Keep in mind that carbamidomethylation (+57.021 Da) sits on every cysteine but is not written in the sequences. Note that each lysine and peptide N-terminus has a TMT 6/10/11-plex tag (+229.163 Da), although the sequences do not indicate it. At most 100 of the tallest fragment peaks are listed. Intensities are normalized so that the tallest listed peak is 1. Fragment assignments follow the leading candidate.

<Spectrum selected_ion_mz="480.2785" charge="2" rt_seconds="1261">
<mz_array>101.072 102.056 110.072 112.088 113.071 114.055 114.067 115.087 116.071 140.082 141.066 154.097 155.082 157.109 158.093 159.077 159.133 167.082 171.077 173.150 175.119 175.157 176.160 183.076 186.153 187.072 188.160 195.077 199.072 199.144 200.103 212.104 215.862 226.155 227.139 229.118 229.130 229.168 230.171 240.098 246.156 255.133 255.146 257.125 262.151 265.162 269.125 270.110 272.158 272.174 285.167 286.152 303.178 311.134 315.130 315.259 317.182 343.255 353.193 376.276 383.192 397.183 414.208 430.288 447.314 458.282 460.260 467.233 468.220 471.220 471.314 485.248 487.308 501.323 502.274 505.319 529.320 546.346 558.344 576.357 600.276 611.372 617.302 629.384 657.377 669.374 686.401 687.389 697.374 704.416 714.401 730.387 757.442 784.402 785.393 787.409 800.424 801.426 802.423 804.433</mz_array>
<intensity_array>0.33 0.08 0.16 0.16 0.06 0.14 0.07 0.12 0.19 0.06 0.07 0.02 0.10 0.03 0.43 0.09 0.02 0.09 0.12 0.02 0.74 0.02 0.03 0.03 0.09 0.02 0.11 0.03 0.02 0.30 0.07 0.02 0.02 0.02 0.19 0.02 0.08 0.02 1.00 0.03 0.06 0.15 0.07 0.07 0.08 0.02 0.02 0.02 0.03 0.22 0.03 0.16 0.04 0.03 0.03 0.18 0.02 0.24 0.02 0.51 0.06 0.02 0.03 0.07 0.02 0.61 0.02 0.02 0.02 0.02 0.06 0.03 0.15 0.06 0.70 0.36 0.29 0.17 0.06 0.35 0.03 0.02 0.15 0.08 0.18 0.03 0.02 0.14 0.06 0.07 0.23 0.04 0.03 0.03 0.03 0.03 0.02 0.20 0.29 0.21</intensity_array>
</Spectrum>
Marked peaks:
175.119 → y1
246.156 → y2
303.178 → y3
502.274 → y5
617.302 → y6
343.255 → b1
458.282 → b2
529.320 → b3
657.377 → b4
714.401 → b5
157.109 → y1-18
158.093 → y1-17
229.130 → y2-17
285.167 → y3-18
286.152 → y3-17
414.208 → y4-17
485.248 → y5-17
600.276 → y6-17
697.374 → b5-17
315.259 → a1
430.288 → a2
501.323 → a3
629.384 → a4
686.401 → a5
257.125 → int AQG
315.130 → int DAQ
101.072 → immonium Q
112.088 → immonium R-17
230.171 → tag ion
Matches: {"LDAQGAR": "high"}
Modifications: only the fixed ones; Precursor mass error: +2.7 ppm; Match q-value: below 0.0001; From protein: Pyruvate dehydrogenase phosphatase regulatory subunit, mitochondrial (Pdpr, Q7TSQ8); Residues: 465-471; Order not shown by the fragments: none

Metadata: Sample origin: Mus musculus. Sample conditions: material: skeletal muscle. Peptides were generated by digestion with trypsin. Acquisition was done on Q Exactive HF.